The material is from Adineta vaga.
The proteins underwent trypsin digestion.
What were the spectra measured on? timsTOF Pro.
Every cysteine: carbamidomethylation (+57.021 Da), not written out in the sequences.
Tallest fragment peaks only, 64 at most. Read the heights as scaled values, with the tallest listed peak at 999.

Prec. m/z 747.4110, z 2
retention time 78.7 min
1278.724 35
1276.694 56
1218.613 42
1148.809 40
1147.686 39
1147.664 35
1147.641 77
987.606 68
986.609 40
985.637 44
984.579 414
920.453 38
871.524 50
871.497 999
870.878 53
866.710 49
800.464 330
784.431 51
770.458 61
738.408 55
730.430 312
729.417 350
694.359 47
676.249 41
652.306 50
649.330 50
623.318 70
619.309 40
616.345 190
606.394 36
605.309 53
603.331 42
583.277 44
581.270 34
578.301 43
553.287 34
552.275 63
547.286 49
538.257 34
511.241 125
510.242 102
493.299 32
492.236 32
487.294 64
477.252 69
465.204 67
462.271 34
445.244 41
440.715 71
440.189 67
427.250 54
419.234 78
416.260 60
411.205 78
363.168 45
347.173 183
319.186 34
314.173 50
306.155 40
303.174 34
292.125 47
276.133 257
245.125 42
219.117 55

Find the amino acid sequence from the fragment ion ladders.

The precursor ion at m/z 747.4110 carries charge 2+, so its neutral mass is 1492.807 Da.

Reading the y ions from the C-terminus, with water plus a proton (19.018) as the start:
y2 303.174: +284.156 = a gap that may be Q + R (this step gives no order)
y3 416.260: +113.086 = L/I
y4 487.294: +71.034 = A
y5 616.345: +129.051 = E
y6 729.417: +113.072 = L/I
y7 800.464: +71.047 = A
y8 871.497: +71.033 = A
y9 984.579: +113.082 = L/I
y10 1147.641: +163.062 = Y
Mass difference, last y ion to MH+: 346.17 = a gap, left open

Reading from the N-terminal end, the b series starts at a proton (1.007):
b? 276.133: +275.126 = a gap that may be F + Q, or K + M(+15.99) (this step gives no order)
b? 347.173: +71.040 = A
b? 510.242: +163.069 = Y
b? 623.318: +113.076 = L/I
b? 694.359: +71.041 = A

Together the steps give [275.126]AYLAALEAL[284.156], with each open stretch written as its mass. I and L are not distinguished.

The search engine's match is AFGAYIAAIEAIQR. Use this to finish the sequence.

275.126 = AFG (calculated 275.127)
284.156 = QR (calculated 284.160)
Total: 1492.804 Da calculated, 1492.807 Da from the precursor.

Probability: 99%
Annotated peaks: b(3) 276.133, y(2) 303.174, b(4) 347.173, y(3) 416.260, y(8)-H2O^2+ 427.250, y(4) 487.294, b(5) 510.242, b(6)-H2O 605.309, y(5) 616.345, b(6) 623.318, b(7) 694.359, y(6) 729.417, p-H2O^2+ 738.408, y(7) 800.464, y(8) 871.497, y(9) 984.579, y(10) 1147.641